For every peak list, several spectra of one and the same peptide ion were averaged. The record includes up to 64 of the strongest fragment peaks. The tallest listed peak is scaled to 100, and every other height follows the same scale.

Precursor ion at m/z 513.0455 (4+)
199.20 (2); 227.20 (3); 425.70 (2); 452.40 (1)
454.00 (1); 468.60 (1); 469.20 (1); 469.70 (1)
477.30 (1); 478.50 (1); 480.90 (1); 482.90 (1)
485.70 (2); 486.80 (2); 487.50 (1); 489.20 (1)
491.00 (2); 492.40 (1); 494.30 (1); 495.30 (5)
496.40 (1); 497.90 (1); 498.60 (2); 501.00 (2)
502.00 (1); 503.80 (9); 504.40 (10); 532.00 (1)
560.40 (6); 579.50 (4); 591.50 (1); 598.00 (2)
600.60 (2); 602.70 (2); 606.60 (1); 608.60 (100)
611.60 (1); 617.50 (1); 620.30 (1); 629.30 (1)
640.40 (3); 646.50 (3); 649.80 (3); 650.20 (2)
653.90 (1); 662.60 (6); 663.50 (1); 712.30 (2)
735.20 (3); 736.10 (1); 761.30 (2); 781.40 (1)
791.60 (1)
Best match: IISGPLGLVHPDPLVASHAR - 99%
Modifications: none
Matched intensity: 59%
From protein: Pre-rRNA-processing protein rix1 (rix1, P87243)
Fragment assignments: [(640.40, "y_6"), (649.80, "y_12++"), (735.20, "y_14++"), (560.40, "y_16+++"), (579.50, "y_17+++"), (608.60, "y_18+++"), (227.20, "b_2"), (199.20, "a_2")]

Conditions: Taxonomy: Schizosaccharomyces pombe. MS/MS fragmentation: CID. Fragment masses are of low resolution, good to about 0.5 m/z.